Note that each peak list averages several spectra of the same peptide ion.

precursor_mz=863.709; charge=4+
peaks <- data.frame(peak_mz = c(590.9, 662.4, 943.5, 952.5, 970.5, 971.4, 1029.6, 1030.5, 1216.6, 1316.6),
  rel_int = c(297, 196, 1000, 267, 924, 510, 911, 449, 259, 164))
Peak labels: 1029.6 y11, 1316.6 y13 +TW, 970.5 b8, 590.9 b10^2 +PL, 971.4 b8+i, 1030.5 y11+i
Possible peptides:
1) HKVESEFLPLYSTYGIGLTTWSPLASGVLTGK - 60%

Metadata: The specimen is from Zea mays. Ion dissociation was performed by HCD. Fragment tolerance: 0.5 m/z.